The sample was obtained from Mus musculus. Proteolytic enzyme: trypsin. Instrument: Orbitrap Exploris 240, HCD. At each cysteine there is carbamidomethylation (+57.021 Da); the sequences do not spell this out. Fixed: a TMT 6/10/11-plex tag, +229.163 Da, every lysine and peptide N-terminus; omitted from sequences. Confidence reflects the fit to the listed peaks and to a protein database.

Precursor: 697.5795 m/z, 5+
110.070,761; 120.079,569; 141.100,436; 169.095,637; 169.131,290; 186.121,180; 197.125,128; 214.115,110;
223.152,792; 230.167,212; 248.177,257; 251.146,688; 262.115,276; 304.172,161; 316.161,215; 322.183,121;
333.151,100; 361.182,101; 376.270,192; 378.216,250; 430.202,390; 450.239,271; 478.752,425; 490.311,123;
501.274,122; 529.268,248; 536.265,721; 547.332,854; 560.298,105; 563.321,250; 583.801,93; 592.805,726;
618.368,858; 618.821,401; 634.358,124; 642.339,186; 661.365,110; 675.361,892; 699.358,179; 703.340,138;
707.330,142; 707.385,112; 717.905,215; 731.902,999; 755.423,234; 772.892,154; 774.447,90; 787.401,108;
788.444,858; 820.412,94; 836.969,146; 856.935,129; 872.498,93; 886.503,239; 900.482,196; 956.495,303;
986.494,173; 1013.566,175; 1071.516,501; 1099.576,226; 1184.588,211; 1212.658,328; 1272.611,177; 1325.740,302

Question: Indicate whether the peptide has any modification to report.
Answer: Yes, list deamidation on N22.

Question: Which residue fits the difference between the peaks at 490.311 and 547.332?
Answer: The gap equals 57.021 and corresponds to glycine (G), which has a residue mass of 57.021.

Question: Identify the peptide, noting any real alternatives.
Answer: HIAQLAGNSDLILPVPAFNVIN[Deamidated]GGSHAGNK
Assignment confidence: 99%
Close rivals: none

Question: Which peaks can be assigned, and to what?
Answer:
mz,ion
110.070,H immonium
120.079,F immonium
141.100,int(PA-CO)
169.095,int(PA)
169.131,int(PV-CO)
186.121,int(NV-CO)
197.125,int(PV)
214.115,int(NV)
230.167,intact tag
262.115,int(FN)
316.161,int(PAF)
333.151,int(AFN)
361.182,int(FNV)
376.270,y1+
378.216,y5++
430.202,int(PAFN)
450.239,y7++
478.752,y8++
490.311,y2+
529.268,int(PAFNV)
536.265,y9++
547.332,y3+
583.801,y10-H2O++
592.805,y10++
618.368,y4+
618.821,b10++
642.339,y11++
675.361,b11++
699.358,y12++
731.902,b12++
755.423,y5+
772.892,y13++
788.444,b13++
836.969,b14++
856.935,y15++
886.503,b15++
956.495,y8+
1071.516,y9+